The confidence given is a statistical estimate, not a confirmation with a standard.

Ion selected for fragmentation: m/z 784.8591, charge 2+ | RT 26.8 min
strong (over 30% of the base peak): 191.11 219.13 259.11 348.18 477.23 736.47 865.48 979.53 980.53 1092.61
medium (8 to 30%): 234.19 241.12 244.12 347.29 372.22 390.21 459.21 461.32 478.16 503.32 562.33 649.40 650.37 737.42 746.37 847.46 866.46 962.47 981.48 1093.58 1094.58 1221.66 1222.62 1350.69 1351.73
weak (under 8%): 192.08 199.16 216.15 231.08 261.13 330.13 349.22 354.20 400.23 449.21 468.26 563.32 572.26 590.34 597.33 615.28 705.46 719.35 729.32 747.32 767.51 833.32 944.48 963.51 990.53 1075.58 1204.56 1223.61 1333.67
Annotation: 191.11 is a2 | 216.15 is y2-H2O | 219.13 is b2 | 234.19 is y2 | 330.13 is b3-H2O | 347.29 is y3 | 348.18 is b3 | 449.21 is a4 | 459.21 is b4-H2O | 461.32 is y4 | 477.23 is b4 | 478.16 is b4 isotope | 562.33 is y5 | 563.32 is y5 isotope | 572.26 is b5-H2O | 590.34 is b5 | 649.40 is y6 | 650.37 is y6 isotope | 719.35 is y7-NH3 | 736.47 is y7 | 737.42 is y7 isotope | 833.32 is b7 | 847.46 is y8-H2O | 865.48 is y8 | 866.46 is y8 isotope | 962.47 is y9-NH3 | 963.51 is y9-NH3 isotope | 979.53 is y9 | 980.53 is y9 isotope | 990.53 is b9-NH3 | 1075.58 is y10-NH3 | 1092.61 is y10 | 1093.58 is y10 isotope | 1221.66 is y11 | 1333.67 is y12-NH3 | 1350.69 is y12 | 1351.73 is y12 isotope
Ranking:
1. SMEEINESSTNISK: 99%
Modified residues: none | Elemental formula: C62H105N17O28S | Monoisotopic mass: 1567.7036 Da | Precursor error: +0.1 ppm | Neutral mass: 1567.704 Da | Stretches of unproven order: S1-M2, S13-K14

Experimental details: Pooled cell aggregates bead-beaten, 30 kDa filter washed, FASP with DTT/iodoacetamide and trypsin; nanoLC C18 30 min gradient, Orbitrap Fusion Lumos positive ESI data-dependent acquisition, label-free. Sample conditions: organism: enrichment culture (Acetobacterium wieringae and Comamonas sp.); material: cells; medium: H2/bicarbonate minimal medium; treatment: no isoprene; time: 10 days. Enzyme: trypsin. Instrument: Orbitrap Fusion Lumos (fragmentation by HCD). Fragment m/z values are accurate only to about 0.5.